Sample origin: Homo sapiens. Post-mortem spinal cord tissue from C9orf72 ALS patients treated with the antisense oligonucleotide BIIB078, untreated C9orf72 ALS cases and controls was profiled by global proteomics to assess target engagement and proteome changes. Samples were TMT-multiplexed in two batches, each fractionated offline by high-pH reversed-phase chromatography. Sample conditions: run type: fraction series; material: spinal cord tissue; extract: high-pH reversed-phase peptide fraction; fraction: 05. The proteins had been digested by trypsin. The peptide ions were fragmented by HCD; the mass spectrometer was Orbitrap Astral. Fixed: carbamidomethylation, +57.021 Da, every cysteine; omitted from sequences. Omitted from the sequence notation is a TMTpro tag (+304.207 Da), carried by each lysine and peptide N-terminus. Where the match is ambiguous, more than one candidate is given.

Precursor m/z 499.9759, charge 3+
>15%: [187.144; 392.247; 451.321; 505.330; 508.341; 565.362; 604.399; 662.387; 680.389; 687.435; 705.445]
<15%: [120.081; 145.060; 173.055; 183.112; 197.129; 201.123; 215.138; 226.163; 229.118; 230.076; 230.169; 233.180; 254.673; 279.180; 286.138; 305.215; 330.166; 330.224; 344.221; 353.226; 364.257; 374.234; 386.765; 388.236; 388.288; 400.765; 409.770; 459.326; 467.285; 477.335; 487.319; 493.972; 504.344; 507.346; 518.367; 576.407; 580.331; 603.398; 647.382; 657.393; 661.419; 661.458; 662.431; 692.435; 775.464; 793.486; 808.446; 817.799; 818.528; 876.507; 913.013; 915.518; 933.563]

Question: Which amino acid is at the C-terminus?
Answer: That is lysine (K).

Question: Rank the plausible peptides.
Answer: {"SIVTLDGGK": "almost certain"}

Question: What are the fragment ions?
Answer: [(451.321, "y1+"), (226.163, "y1++"), (508.341, "y2+"), (254.673, "y2++"), (565.362, "y3+"), (680.389, "y4+"), (392.247, "b1+"), (505.330, "b2+"), (604.399, "b3+"), (705.445, "b4+"), (818.528, "b5+"), (933.563, "b6+"), (775.464, "y5-H2O+"), (388.236, "y5-H2O++"), (876.507, "y6-H2O+"), (487.319, "b2-H2O+"), (687.435, "b4-H2O+"), (477.335, "a2+"), (576.407, "a3+"), (493.972, "prec-H2O+++"), (145.060, "internal DG-CO"), (173.055, "internal DG"), (183.112, "internal VT-H2O"), (187.144, "internal TL-CO"), (197.129, "internal TL-H2O"), (201.123, "internal VT"), (215.138, "internal TL"), (229.118, "internal LD"), (230.076, "internal DGG"), (286.138, "internal LDG"), (330.166, "internal TLD"), (305.215, "tag ion")]

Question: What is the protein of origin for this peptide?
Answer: Fatty acid-binding protein, heart (FABP3, P05413), residues 83 to 91.

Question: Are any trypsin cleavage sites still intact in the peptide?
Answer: Missed sites: 0.

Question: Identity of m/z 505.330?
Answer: The ion b2+ accounts for m/z 505.330: the first 2 residues (SI), charge 1+.